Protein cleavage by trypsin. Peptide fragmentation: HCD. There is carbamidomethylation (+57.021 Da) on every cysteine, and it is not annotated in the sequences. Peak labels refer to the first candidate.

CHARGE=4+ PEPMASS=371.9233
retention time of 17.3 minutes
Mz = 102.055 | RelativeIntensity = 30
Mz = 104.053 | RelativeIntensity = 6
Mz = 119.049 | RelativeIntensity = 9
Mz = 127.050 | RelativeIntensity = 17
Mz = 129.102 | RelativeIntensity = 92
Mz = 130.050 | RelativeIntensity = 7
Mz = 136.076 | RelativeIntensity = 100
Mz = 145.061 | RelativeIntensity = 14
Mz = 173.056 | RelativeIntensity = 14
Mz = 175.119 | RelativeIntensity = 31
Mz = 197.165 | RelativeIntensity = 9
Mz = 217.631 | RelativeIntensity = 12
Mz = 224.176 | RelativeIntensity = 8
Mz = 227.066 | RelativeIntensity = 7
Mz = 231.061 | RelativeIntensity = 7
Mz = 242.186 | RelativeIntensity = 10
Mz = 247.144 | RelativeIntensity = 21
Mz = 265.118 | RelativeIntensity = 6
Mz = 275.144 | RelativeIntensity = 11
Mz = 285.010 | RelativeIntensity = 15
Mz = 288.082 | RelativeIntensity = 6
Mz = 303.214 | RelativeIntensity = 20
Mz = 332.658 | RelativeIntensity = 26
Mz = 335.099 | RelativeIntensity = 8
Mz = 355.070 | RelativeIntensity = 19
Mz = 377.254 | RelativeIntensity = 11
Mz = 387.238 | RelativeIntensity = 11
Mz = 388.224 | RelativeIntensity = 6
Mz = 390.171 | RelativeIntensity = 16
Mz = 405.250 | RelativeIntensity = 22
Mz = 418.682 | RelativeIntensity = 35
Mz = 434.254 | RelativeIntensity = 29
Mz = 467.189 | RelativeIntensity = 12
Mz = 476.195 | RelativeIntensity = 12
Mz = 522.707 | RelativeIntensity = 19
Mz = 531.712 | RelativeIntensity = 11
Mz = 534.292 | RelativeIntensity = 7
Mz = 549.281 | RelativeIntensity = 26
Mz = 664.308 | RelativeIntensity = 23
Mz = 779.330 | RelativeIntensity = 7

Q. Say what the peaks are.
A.
imm(E)	102.055
imm(M)	104.053
imm(Y)	136.076
DG-CO internal	145.061
DG internal	173.056
y1	175.119
y3++	217.631
b2-H2O	224.176
DD internal	231.061
b2	242.186
y4++	275.144
DGD internal	288.082
y2	303.214
y5++	332.658
a3	377.254
b3-H2O	387.238
b3-NH3	388.224
y6++	390.171
b3	405.250
y7++	418.682
y3	434.254
y8-H2O++	467.189
y8++	476.195
y9-H2O++	531.712
b4	534.292
y4	549.281
y5	664.308
y6	779.330

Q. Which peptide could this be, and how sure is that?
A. {"KIYEDGDDDMKR": 0.99}

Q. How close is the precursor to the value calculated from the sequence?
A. Theory gives m/z 371.9226; the error is then +1.9 ppm.

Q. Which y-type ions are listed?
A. y1, y2, y3, y4, y5, y6, y7 and y8.